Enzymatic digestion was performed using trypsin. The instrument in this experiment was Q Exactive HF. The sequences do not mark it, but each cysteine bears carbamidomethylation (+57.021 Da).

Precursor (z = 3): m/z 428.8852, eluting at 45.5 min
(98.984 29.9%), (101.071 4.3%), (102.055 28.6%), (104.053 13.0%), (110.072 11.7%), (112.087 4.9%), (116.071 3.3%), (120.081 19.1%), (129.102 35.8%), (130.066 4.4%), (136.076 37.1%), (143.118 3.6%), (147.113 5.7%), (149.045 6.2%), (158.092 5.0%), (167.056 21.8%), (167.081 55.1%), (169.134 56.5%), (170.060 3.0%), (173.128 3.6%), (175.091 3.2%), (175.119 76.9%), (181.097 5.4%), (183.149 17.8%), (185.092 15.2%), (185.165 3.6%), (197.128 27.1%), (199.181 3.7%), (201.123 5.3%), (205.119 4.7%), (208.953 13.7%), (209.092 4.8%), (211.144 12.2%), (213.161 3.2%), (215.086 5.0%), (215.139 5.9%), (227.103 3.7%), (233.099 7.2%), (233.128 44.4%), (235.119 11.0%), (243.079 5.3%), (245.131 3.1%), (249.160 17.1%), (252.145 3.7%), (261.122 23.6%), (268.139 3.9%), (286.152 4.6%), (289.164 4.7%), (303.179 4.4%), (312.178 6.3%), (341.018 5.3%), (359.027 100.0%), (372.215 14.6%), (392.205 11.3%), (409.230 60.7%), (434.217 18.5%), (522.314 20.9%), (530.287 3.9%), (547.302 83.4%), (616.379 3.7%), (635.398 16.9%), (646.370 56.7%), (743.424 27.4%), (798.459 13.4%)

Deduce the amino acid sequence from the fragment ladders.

A neutral mass of 1283.634 Da follows from the precursor at m/z 428.8852 with charge 3+.

The y series goes from the C-terminus, and its starting value is water plus a proton (19.018):
y1 175.119: +156.101 = R
y2 312.178: +137.059 = H
y3 409.230: +97.052 = P
y4 522.314: +113.084 = L/I
y5 635.398: +113.084 = L/I
y6 798.459: +163.061 = Y
Delta mass, final y ion to intact peptide (MH+): 486.18 = an unread stretch

Partial sequence: [486.18 Da]YLLPHR. L is written for L/I.

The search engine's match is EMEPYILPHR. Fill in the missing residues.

486.18: EMEP, 486.178 by calculation
Calculated mass 1283.633 Da; observed 1283.634 Da.

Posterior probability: 99%
Fragment annotation: 102.055 -> a1, 104.053 -> M immonium, 110.072 -> H immonium, 112.087 -> R-NH3 immonium, 136.076 -> Y immonium, 158.092 -> y1-NH3, 175.119 -> y1, 205.119 -> y3^2+, 243.079 -> b2-H2O, 312.178 -> y2, 392.205 -> y3-NH3, 409.230 -> y3, 522.314 -> y4, 635.398 -> y5, 798.459 -> y6